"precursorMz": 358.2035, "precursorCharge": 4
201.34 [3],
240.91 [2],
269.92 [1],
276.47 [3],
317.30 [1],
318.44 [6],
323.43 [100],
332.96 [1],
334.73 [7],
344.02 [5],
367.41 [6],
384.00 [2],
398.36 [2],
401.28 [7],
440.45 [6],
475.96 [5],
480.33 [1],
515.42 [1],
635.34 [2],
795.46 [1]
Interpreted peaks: y3 401.28, y3(2+) 201.34, y5 635.34, y5(2+) 318.44, y7(2+) 440.45, y8(2+) 475.96, b1 367.41, b2 480.33, b2(2+) 240.91, b3(2+) 276.47, b5 795.46, b7(3+) 344.02
Call: [+229.1629]-HLALMPHPER [99%]
Mods: a TMT 6/10/11-plex tag on the N-terminus
Molecular formula: C61[13C]4H105N18[15N]O15S
Monoisotopic mass: 1428.7863 Da
Matched intensity: 29%
Bonds covered: 5 of 9
Protein match: Phosphoribosylformylglycinamidine synthase (Pfas, Q5SUR0)
Protein positions: 1290-1299
Protein's organism: Mus musculus
Neutral mass: 1428.785 Da

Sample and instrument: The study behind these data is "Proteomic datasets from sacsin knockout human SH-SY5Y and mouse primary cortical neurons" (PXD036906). The sample under study is from Mus musculus. The sample was digested using trypsin. Ion dissociation was performed by CID. Fragment masses are of low resolution, good to about 0.5 m/z.